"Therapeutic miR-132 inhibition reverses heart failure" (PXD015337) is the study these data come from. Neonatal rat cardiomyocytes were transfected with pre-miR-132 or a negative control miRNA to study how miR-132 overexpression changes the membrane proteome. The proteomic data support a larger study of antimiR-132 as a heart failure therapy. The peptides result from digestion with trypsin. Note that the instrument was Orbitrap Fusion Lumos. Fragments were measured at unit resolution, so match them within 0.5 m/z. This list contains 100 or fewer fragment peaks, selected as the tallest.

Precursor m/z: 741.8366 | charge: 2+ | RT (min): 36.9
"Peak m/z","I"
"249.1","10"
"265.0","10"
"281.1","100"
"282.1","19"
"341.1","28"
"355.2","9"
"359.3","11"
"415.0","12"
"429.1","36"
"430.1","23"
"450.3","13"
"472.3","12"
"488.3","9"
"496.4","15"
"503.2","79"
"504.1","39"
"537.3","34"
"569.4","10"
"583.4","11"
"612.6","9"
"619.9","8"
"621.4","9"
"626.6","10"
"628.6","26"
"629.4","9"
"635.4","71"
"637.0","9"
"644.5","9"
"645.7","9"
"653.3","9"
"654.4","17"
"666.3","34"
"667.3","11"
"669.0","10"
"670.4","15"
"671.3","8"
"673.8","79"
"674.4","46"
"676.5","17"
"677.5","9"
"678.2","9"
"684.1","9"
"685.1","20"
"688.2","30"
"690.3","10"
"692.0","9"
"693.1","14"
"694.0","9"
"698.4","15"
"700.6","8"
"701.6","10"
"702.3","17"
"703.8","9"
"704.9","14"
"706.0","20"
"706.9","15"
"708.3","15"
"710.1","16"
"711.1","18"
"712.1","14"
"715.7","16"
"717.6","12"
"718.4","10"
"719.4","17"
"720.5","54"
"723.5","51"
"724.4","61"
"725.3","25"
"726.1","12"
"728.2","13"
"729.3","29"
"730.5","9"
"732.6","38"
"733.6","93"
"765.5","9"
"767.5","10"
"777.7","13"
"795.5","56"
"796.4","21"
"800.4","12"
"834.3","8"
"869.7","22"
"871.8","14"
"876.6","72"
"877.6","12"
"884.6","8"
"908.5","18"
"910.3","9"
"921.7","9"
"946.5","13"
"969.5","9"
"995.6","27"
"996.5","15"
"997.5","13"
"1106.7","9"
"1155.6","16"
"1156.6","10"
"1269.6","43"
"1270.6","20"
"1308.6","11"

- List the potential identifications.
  {"NVNC[Carbamidomethyl]SIEESFQR": "secure"}

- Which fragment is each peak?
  {"450.3": "y3", "537.3": "y4", "666.3": "y5", "795.5": "y6", "908.5": "y7", "995.6": "y8", "1155.6": "y9", "1269.6": "y10", "635.4": "y10^2", "685.1": "y11^2", "488.3": "b4", "946.5": "b8", "1308.6": "b11", "800.4": "b7-17", "732.6": "precursor-18^2", "667.3": "y5+i", "796.4": "y6+i", "996.5": "y8+i", "1156.6": "y9+i", "1270.6": "y10+i"}

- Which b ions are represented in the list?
  b4, b8 and b11.